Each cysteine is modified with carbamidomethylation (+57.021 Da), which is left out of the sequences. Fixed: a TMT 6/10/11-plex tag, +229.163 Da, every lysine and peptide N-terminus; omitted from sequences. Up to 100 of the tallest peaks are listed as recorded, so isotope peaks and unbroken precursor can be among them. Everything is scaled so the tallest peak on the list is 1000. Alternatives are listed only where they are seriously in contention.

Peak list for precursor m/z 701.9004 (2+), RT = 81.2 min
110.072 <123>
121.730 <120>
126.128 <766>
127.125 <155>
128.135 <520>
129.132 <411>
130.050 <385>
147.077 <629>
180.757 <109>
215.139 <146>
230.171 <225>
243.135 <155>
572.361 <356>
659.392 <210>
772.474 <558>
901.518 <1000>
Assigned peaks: 147.077 = y1 +Q, 572.361 = b3 +TLQ, 659.392 = b4 +S, 772.474 = b5 +L, 901.518 = b6 +E, 243.135 = y2-NH3, 230.171 = cleaved tag, 126.128 = reporter, 127.125 = reporter, 128.135 = reporter, 129.132 = reporter
Putative peptide: TLQSLEIELQ
Certainty: confident, 99%
Runners-up: none close
Chemical formula: C59[13C]4H108N13[15N]O21
Precursor mass error: -4.0 ppm
Intensity explained: 85%
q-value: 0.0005

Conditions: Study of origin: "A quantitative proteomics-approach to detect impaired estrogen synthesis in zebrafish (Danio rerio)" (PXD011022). This sample is of Danio rerio origin. Sample details: material: liver; time: 21 days exposure. Proteins were subjected to digestion with trypsin. Run on Q Exactive.